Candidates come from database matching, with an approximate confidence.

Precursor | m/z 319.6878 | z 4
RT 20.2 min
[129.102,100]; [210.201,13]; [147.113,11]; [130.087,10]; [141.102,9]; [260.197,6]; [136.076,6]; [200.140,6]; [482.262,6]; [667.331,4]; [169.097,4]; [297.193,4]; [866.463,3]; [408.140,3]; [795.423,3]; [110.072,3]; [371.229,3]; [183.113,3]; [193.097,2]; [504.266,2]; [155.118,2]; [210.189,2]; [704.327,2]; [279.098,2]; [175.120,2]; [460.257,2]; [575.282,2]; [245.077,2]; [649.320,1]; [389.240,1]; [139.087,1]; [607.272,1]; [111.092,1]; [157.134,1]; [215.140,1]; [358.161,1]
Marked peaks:
y1-H2O 129.102
y1 147.113
y1-NH3 130.087
y2 260.197
imm. Y 136.076
y8++ 482.262
y5 667.331
internal AKP 297.193
y7 866.463
internal YDE 408.140
y6 795.423
y3-H2O 371.229
y4 504.266
internal PAKYDE 704.327
internal PAKY 460.257
internal PAKYD 575.282
y5-H2O 649.320
y3 389.240
a2 157.134
internal DEI 358.161
Potential peptides:
  LAKPAKYDEIK (confidence 0.99)
Formula: C59H98N14O17; Monoisotopic mass: 1274.7234 Da; Mass error: -1.1 ppm; Intensity explained: 77%; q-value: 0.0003

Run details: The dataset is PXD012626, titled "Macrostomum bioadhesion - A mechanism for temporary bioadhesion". organism=Macrostomum lignano. Sample conditions: strain: DV1. Cleaved with trypsin. These are HCD spectra acquired on Q Exactive.